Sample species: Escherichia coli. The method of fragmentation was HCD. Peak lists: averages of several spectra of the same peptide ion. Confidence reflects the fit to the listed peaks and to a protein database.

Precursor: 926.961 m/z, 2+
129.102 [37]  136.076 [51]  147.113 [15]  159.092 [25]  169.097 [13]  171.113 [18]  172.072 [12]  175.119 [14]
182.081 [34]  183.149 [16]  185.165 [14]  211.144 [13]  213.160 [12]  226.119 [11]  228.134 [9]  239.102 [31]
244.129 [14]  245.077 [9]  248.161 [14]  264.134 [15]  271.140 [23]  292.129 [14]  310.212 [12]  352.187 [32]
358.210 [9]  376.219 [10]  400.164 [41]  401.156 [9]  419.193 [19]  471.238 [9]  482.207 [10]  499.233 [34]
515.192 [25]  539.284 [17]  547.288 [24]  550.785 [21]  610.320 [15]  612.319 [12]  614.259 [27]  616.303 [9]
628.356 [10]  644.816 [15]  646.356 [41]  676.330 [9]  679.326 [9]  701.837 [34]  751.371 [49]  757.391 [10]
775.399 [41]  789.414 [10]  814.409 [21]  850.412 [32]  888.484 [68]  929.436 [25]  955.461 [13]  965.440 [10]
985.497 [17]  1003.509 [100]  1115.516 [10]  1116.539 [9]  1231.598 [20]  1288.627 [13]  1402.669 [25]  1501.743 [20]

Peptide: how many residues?
Length: 17 residues.

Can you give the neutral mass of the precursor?
From (m/z − 1.00728) × 2 we get 1851.907 Da.

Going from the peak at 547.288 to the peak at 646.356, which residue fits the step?
Observed difference: 99.068. Matching residue: valine (V). Residue mass: 99.068.

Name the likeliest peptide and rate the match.
  VGFDKVEIDPMGNVLGY - very strong

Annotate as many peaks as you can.
182.081,y1
239.102,y2
352.187,y3
850.412,y8
965.440,y9
419.193,b4
547.288,b5
646.356,b6
775.399,b7
888.484,b8
1003.509,b9
550.785,b10^2+
1231.598,b11
616.303,b11^2+
1288.627,b12
644.816,b12^2+
1402.669,b13
701.837,b13^2+
1501.743,b14
751.371,b14^2+
757.391,b7-18
985.497,b9-18
129.102,a2
171.113,internal LG
172.072,internal GN
185.165,internal VL-28
213.160,internal VL
244.129,internal DK
271.140,internal GNV
400.164,internal PMGN
401.156,internal DPMG
499.233,internal PMGNV
612.319,internal PMGNVL
136.076,Y immonium